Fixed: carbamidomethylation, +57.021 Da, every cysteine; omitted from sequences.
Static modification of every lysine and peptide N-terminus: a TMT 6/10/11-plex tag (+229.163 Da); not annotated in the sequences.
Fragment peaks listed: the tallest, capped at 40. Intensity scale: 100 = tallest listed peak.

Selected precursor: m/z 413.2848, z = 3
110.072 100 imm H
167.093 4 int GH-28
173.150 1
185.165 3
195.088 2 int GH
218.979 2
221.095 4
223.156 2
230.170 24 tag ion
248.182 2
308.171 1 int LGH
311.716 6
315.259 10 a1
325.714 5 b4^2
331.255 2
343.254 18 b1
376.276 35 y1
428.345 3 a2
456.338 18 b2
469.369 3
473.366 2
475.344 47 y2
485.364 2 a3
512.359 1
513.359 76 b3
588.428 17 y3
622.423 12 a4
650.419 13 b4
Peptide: LLGHLVK (confidence 99%)
Modified residues: only the fixed ones; Elemental formula: C53[13C]8H106N12[15N]2O12; Mass error: +0.2 ppm; Backbone bonds with an ion: 6 of 6; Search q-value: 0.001; From protein: Aspartate--tRNA ligase, cytoplasmic (DARS1, P14868); Protein positions: 375-381

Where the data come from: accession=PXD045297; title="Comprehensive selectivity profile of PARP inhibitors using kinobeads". Sample: Homo sapiens. Conditions of this sample: material: lysate mix of HEK293, K-562, HepG2 cells and placenta; method: kinobeads pull-down, TMT labelled. The protease used was trypsin.